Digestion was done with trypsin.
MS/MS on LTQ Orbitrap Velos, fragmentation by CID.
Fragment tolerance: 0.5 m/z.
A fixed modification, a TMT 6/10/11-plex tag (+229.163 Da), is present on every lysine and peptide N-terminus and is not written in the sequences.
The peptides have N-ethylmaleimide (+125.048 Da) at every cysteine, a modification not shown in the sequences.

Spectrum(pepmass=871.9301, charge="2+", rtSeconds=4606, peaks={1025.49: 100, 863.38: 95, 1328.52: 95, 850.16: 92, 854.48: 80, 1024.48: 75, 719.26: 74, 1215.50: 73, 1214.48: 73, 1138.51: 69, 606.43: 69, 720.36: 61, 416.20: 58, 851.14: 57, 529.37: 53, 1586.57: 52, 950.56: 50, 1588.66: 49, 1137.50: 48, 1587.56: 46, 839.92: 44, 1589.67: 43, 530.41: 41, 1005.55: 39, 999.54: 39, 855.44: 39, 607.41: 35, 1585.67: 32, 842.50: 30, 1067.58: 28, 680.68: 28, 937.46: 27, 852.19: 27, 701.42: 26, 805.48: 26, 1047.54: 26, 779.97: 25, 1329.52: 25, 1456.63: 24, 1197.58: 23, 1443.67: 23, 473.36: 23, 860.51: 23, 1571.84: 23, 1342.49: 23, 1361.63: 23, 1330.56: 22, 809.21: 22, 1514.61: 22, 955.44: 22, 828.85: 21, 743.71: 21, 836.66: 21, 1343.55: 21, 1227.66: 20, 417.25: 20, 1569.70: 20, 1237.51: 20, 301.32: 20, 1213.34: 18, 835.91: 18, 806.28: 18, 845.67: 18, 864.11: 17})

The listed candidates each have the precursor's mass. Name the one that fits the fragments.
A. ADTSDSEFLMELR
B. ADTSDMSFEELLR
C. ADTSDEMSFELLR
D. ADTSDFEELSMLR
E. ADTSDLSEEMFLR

B, namely ADTSDMSFEELLR. Per candidate, the matched b and y ions number 7 for A, 10 for B, 7 for C, 5 for D and 4 for E.

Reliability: 0.99
Fragment ions: 301.32 = b1+, 416.20 = b2+, 417.25 = b2+ M+1, 701.42 = b5-H2O+, 719.26 = b5+, 863.38 = precursor-H2O++, 937.46 = b7+, 1024.48 = y8+, 1342.49 = b10+, 1343.55 = b10+ M+1